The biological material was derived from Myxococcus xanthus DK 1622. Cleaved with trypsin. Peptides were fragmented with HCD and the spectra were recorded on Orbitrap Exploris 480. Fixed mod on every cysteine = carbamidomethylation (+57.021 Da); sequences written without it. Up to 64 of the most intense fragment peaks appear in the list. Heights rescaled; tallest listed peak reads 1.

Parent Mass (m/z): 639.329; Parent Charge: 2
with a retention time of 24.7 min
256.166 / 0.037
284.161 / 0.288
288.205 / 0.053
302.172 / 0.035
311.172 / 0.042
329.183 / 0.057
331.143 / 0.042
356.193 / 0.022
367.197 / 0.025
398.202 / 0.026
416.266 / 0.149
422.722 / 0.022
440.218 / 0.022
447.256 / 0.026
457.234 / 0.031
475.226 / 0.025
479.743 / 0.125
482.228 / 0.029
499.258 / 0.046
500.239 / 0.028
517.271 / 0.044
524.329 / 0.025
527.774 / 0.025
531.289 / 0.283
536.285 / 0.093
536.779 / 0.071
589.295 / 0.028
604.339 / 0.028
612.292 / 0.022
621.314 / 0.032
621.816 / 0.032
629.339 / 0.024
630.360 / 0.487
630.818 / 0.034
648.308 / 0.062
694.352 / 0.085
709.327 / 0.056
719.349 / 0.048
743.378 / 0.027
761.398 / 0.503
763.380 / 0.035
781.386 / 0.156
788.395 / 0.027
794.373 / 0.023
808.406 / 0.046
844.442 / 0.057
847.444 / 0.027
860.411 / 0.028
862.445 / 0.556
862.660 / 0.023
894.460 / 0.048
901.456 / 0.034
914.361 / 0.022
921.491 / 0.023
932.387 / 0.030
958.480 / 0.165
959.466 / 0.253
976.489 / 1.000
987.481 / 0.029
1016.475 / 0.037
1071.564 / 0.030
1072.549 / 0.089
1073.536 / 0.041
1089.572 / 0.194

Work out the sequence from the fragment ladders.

The neutral mass of the precursor (m/z 639.329, 2+) is 1276.643 Da.

y ladder from the C-terminus, baseline water + proton = 19.018:
y2 288.205: +269.187 = a mass that would fit L/I + R
y3 416.266: +128.061 = Q
y4 531.289: +115.023 = D
y5 630.360: +99.071 = V
y6 761.398: +131.038 = M
y7 862.445: +101.047 = T
y8 976.489: +114.044 = N
y9 1089.572: +113.083 = L/I
End of the y ladder to MH+: 188.08 = a mass that would fit G + M, or S + T

b ladder from the N-terminus, baseline proton = 1.007:
b? 302.172: +301.165 = an unresolved gap
b? 517.271: +215.099 = a mass that would fit N + T, or Q + S
b? 648.308: +131.037 = M

What the steps support is (188.08 Da)LNTMVDQ(269.187 Da); they leave the rest open. Leu and Ile weigh the same, so both are written L.

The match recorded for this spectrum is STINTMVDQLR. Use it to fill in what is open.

The gap of 188.08 is ST, calculated 188.080.
The gap of 269.187 is LR, calculated 269.185.
Its calculated mass is 1276.645 Da, and the precursor gives 1276.643.

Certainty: very high, 99%
What each peak is: y8 976.489, y7 862.445, y6 761.398, y5 630.360, b3-H2O 284.161, y4 531.289, y8-NH3 959.466, y9 1089.572, y8-H2O 958.480, y3 416.266, y8-H2O^2 479.743, y9-H2O^2 536.285, y9-NH3 1072.549, y9-NH3^2 536.779, b6 648.308, y7-H2O 844.442, internal TIN 329.183, y2 288.205, b5-H2O 499.258, b5 517.271, internal TIN-H2O 311.172, b3 302.172, prec-NH3^2 630.818, y9-H2O 1071.564, b5-NH3 500.239, y6-H2O 743.378, b4-H2O 398.202, y7-H2O^2 422.722